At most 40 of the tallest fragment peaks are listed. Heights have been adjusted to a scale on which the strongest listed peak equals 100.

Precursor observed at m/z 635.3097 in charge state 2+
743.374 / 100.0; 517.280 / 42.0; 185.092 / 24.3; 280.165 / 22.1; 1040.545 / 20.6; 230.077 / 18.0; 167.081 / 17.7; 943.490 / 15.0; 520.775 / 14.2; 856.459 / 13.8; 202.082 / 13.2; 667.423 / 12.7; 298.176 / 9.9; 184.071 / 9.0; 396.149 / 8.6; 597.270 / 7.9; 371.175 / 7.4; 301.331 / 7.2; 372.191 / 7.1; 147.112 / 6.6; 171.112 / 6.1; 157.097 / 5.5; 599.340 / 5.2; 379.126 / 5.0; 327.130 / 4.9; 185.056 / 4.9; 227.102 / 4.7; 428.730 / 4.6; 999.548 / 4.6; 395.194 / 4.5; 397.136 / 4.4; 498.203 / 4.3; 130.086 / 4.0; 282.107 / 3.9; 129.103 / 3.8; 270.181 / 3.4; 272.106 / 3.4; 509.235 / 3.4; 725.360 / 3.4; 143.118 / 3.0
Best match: NDPSLPEPACVK (near certain)
Mods: none
Theoretical neutral mass: 1268.6071 Da
Error: -1.8 ppm
From protein: Asparagine--tRNA ligase, cytoplasmic (Nars1, Q8BP47)
Order not shown by the fragments: N1-D2, P6-E7, P8-V11
Annotation: 147.11 [y1+]; 517.28 [y5+]; 743.37 [y7+]; 372.19 [y7++]; 856.46 [y8+]; 428.73 [y8++]; 943.49 [y9+]; 1040.55 [y10+]; 520.78 [y10++]; 230.08 [b2+]; 327.13 [b3+]; 129.10 [y1-H2O+]; 130.09 [y1-NH3+]; 725.36 [y7-H2O+]; 396.15 [b4-H2O+]; 397.14 [b4-NH3+]; 509.24 [b5-H2O+]; 202.08 [a2+]; 157.10 [PS-CO internal]; 167.08 [PS-H2O internal]; 185.09 [PS internal]; 227.10 [PE internal]; 272.11 [PAC internal]; 280.17 [PSL-H2O internal]; 298.18 [PSL internal]; 371.18 [PACV internal]; 395.19 [PEPA internal]; 498.20 [PEPAC internal]; 597.27 [PEPACV internal]

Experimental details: Species: Mus musculus. Sample details: strain: C57BL/10J; extract: SDS lysate, MED FASP LysC and trypsin digest. The digest was prepared with trypsin. Fragment spectra were generated by HCD and measured on Q Exactive HF.